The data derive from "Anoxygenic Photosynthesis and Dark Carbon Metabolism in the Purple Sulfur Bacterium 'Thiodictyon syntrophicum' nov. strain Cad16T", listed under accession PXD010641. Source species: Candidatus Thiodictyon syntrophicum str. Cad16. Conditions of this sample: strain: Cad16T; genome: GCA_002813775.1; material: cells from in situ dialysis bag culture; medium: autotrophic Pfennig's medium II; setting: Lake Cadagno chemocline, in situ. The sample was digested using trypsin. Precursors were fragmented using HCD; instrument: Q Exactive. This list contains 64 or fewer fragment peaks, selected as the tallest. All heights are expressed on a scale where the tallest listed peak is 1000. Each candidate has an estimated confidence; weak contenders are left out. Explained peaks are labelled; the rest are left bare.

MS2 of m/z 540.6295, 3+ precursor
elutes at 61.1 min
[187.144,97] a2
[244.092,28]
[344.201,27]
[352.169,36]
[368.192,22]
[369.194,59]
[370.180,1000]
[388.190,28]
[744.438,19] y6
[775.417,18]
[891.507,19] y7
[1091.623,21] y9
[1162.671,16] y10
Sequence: TLDQASLFNEVVRK
Chance of being right: 90%
Also possible: none close
Modified residues: none
Theoretical neutral mass: 1618.8679 Da
Error: -0.7 ppm
Explained intensity: 12%
Backbone bonds with an ion: 4 of 13
From protein: Cell surface protein (THSYN_22190, A0A2K8UIC0)
Protein positions: 49-62
Protein's organism: Candidatus Thiodictyon
Precursor neutral mass: 1618.867 Da